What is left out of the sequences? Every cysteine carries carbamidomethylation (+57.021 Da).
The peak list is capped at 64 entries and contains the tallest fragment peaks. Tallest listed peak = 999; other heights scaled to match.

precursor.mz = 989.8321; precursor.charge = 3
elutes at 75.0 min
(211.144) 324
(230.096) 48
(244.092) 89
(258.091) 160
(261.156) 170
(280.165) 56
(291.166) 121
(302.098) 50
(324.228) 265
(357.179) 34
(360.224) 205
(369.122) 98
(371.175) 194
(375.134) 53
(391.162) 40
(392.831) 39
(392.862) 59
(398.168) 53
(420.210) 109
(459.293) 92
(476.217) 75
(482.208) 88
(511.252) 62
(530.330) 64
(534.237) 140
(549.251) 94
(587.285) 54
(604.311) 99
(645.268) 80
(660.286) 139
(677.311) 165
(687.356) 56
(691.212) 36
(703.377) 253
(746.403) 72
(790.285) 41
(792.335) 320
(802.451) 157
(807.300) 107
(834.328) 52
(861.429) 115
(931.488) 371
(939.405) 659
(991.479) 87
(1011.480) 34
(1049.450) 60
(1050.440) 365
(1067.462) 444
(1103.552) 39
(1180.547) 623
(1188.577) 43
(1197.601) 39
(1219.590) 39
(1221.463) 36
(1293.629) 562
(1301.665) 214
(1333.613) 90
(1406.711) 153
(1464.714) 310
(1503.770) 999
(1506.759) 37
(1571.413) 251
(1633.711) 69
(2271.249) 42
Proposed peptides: {"VKDFNVVEPCLYPIIIQFDQEEGSK": "99%"}
Modifications: only the fixed ones; Calculated monoisotopic mass: 2966.4736 Da; Mass error: +0.3 ppm
Matched peaks: 211.144 (b2-NH3) | 230.096 (internal-PC-CO) | 244.092 (internal-DQ) | 258.091 (internal-PC) | 291.166 (y3) | 324.228 (internal-PII) | 371.175 (internal-PCL) | 391.162 (internal-QFD) | 420.210 (y4) | 476.217 (internal-DFNV) | 534.237 (y9²⁺) | 549.251 (y5) | 587.285 (b5-NH3) | 604.311 (b5) | 660.286 (y6-NH3) | 677.311 (y6) | 703.377 (b6) | 792.335 (y7) | 802.451 (b7) | 931.488 (b8) | 939.405 (y8) | 1049.450 (y9-H2O) | 1050.440 (y9-NH3) | 1067.462 (y9) | 1180.547 (y10) | 1188.577 (b10) | 1293.629 (y11) | 1301.665 (b11) | 1406.711 (y12) | 1464.714 (b12) | 1503.770 (y13)

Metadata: The sample analysed here came from Schistosoma mansoni. Sample conditions: material: esophageal fragment; time: adult, 45 days after mouse infection. The peptides result from digestion with trypsin.